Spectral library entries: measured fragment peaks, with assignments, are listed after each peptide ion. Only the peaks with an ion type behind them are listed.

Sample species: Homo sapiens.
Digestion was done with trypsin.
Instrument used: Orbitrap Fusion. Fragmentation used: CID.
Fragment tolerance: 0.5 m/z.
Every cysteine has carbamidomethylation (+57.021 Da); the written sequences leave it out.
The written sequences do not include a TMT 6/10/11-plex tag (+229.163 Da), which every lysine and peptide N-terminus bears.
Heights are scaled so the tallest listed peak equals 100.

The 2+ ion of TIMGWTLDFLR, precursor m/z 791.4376
(435.29,61%) "y3"
(436.11,22%) "y3 isotope"
(444.31,34%) "b2"
(575.36,21%) "b3"
(764.53,14%) "y6"
(782.67,20%) "precursor-H2O++"
(919.39,14%) "b6"
(1007.49,18%) "y8"
(1138.52,22%) "y9"
(1147.65,100%) "b8"
Match confidence: 98%

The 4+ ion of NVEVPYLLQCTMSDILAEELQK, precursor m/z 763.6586
(373.87,13%) "y4++"
(376.24,74%) "y1"
(377.24,19%) "y1 isotope"
(487.33,18%) "y2-NH3"
(504.38,100%) "y2"
(505.53,29%) "y2 isotope"
(522.97,49%) "b7++"
(617.31,24%) "y3"
(671.37,63%) "b4"
(672.22,29%) "b4 isotope"
(804.20,33%) "y12++"
(839.64,10%) "b12++"
(875.55,20%) "y5"
(876.37,11%) "y5 isotope"
(931.47,32%) "b6"
(932.51,11%) "b6 isotope"
(1004.64,18%) "y15++"
(1044.59,24%) "b7"
(1045.60,20%) "b7 isotope"
(1053.98,23%) "b16++"
Match confidence: 99%

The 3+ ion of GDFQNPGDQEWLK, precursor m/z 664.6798
(338.23,5%) "y3++"
(376.20,100%) "y1"
(377.17,22%) "y1 isotope"
(466.96,5%) "y5++"
(489.31,72%) "y2"
(490.33,18%) "y2 isotope"
(530.92,8%) "b8++"
(592.72,13%) "y8-H2O++ or y8-NH3++"
(594.79,9%) "b9++"
(601.64,55%) "y8++"
(650.43,18%) "b10-H2O++"
(659.27,15%) "b10++ or b4-H2O"
(675.43,53%) "y3"
(676.49,21%) "y3 isotope"
(677.58,26%) "b4"
(752.27,54%) "b11++"
(791.41,77%) "b5"
(804.52,11%) "y4"
(805.56,6%) "y4 isotope"
(808.78,58%) "b12++"
(945.51,3%) "b7"
(1060.49,10%) "b8"
(1061.51,6%) "b8 isotope"
(1188.55,4%) "b9"
(1317.68,14%) "b10"
(1318.59,11%) "b10 isotope"
Match confidence: 99%